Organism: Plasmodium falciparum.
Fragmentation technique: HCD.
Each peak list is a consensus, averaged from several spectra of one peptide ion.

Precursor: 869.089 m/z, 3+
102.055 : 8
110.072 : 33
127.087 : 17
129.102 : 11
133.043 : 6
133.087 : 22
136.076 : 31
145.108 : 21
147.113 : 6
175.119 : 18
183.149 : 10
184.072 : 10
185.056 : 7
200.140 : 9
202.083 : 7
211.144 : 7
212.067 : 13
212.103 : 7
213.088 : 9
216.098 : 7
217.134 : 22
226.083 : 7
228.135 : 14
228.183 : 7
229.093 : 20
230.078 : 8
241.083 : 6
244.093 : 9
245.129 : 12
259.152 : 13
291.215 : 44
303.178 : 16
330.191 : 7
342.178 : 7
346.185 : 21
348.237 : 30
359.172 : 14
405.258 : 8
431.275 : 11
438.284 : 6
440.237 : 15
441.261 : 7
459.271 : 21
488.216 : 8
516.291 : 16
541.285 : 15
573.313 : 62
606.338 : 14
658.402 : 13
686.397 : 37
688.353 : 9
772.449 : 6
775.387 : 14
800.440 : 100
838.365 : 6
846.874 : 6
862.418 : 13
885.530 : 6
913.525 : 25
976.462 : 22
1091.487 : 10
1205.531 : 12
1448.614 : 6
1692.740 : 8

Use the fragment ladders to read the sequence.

Precursor m/z 869.089, charge 3+, neutral mass 2604.245 Da.

y series, read from the C-terminus, starting from water plus a proton (19.018):
y1 175.119: +156.101 = R
y2 303.178: +128.059 = Q
y3 440.237: +137.059 = H
y4 541.285: +101.048 = T
y5 688.353: +147.068 = F
y6 775.387: +87.034 = S
y7 862.418: +87.031 = S
y8 976.462: +114.044 = N
y9 1091.487: +115.025 = D
y10 1205.531: +114.044 = N
y12 1448.614: +243.083 = a gap, perhaps D + Q, or E + N, or G + W
y14 1692.740: +244.126 = a gap, perhaps F + P, or L/I + M
Last y -> MH+ (whole peptide): 912.51 = a stretch of undetermined residues

Beginning at a proton (1.007), read the b ions from the N-terminus:
b1 259.152: +258.145 = N with the terminal +144.10
b2 346.185: +87.033 = S
b3 459.271: +113.086 = L/I
b4 516.291: +57.020 = G
b5 573.313: +57.022 = G
b6 686.397: +113.084 = L/I
b7 800.440: +114.043 = N
b8 913.525: +113.085 = L/I

So far the sequence reads [iTRAQ4plex]-NSLGGLNL(244.126 Da)(243.083 Da)NDNSSFTHQR, with masses in place of the unread parts. L = Leu or Ile.

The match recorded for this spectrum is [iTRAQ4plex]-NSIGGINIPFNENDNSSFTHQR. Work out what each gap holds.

244.126: PF, 244.121 by calculation
243.083: NE, 243.086 by calculation
Calculated mass 2604.244 Da; observed 2604.245 Da.

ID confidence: 0.99
Peaks accounted for:
y1	175.119
y2	303.178
y3	440.237
y4	541.285
y5	688.353
y6	775.387
y7	862.418
y8	976.462
y9	1091.487
y10	1205.531
y12	1448.614
y14	1692.740
y14^2+	846.874
b1	259.152
b2	346.185
b3	459.271
b4	516.291
b5	573.313
b6	686.397
b7	800.440
b8	913.525
y14-17^2+	838.365
b3-18	441.261
a3	431.275
a6	658.402
a7	772.449
a8	885.530
int(IP-28)	183.149
int(NS-18)	184.072
int(IN-28)	200.140
int(NS)	202.083
int(IP)	211.144
int(NE-28)	216.098
int(PF-28)	217.134
int(NE-18)	226.083
int(IN)	228.135
int(ND)	230.078
int(NE)	244.093
int(PF)	245.129
int(GGIN)	342.178
int(PFN)	359.172
int(PFNE)	488.216
imm. E	102.055
imm. H	110.072
whole tag	145.108